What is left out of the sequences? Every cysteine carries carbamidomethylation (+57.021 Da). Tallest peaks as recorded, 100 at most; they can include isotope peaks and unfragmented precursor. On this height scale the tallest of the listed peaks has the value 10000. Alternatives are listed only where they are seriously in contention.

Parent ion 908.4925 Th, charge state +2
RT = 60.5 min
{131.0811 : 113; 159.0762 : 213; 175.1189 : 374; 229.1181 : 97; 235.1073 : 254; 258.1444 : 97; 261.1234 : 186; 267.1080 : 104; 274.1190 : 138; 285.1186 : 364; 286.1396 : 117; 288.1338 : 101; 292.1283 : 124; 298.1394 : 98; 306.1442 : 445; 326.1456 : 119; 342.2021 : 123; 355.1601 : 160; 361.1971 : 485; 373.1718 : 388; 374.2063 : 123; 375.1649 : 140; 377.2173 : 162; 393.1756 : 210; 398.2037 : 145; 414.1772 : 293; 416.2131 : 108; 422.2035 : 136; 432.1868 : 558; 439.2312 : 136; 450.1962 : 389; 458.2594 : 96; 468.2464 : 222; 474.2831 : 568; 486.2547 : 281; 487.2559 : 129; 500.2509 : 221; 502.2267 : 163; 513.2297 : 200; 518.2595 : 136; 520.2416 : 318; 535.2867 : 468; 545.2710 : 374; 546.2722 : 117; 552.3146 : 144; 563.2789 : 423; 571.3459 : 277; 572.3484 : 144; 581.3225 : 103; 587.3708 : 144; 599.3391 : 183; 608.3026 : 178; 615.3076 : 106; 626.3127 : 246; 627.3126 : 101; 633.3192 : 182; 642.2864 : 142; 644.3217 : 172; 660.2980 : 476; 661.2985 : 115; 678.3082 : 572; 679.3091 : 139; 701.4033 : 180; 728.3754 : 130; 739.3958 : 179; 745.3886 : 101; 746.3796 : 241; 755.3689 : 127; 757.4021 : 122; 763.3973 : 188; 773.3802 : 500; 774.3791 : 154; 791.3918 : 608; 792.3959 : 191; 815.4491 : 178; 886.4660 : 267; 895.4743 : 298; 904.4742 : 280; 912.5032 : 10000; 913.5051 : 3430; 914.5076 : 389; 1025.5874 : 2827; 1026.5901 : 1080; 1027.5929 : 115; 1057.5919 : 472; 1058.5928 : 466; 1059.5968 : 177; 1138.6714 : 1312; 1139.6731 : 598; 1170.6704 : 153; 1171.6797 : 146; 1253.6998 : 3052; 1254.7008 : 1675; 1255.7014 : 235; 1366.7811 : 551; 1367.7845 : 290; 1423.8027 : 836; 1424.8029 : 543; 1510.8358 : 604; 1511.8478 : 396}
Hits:
- SAFSGIDLLPNNILWR - 99%
Elemental formula: C84H130N22O23
Share of listed intensity explained: 84%
Cleavages seen: 14 of 15
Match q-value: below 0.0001
Protein: Asparagine synthetase [glutamine-hydrolyzing] (NEZAVI_LOCUS5602, A0A9P0EAP7)
Order taken from the database: S1-A2
Fragment annotation:
* 131.0811 = a2
* 159.0762 = b2
* 175.1189 = y1
* 229.1181 = internal-ID
* 235.1073 = internal-FS
* 258.1444 = internal-SGI
* 274.1190 = internal-FSG-H2O
* 286.1396 = internal-GID
* 288.1338 = b3-H2O
* 292.1283 = internal-FSG
* 306.1442 = b3
* 326.1456 = internal-PNN
* 342.2021 = internal-IDL
* 361.1971 = y2
* 373.1718 = internal-SGID
* 375.1649 = b4-H2O
* 393.1756 = b4
* 422.2035 = a5
* 432.1868 = b5-H2O
* 439.2312 = internal-LPNN
* 450.1962 = b5
* 474.2831 = y3
* 535.2867 = a6
* 545.2710 = b6-H2O
* 546.2722 = b6-H2O 13C
* 552.3146 = internal-PNNIL
* 563.2789 = b6
* 587.3708 = y4
* 660.2980 = b7-H2O
* 661.2985 = b7-H2O 13C
* 678.3082 = b7
* 679.3091 = b7 13C
* 701.4033 = y5
* 763.3973 = a8
* 773.3802 = b8-H2O
* 774.3791 = b8-H2O 13C
* 791.3918 = b8
* 792.3959 = b8 13C
* 815.4491 = y6
* 886.4660 = b9-H2O
* 895.4743 = y7-NH3
* 904.4742 = b9
* 912.5032 = y7
* 913.5051 = y7 13C
* 914.5076 = y7 13C2
* 1025.5874 = y8
* 1026.5901 = y8 13C
* 1027.5929 = y8 13C2
* 1138.6714 = y9
* 1139.6731 = y9 13C
* 1253.6998 = y10
* 1254.7008 = y10 13C
* 1255.7014 = y10 13C2
* 1366.7811 = y11
* 1367.7845 = y11 13C
* 1423.8027 = y12
* 1424.8029 = y12 13C
* 1510.8358 = y13
* 1511.8478 = y13 13C

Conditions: The analysed material came from Nezara viridula. The sample: material: salivary glands; sex and stage: mature female; extract: soluble protein extract, trypsin digest. enzyme=trypsin. The mass spectrometer was Q Exactive Plus.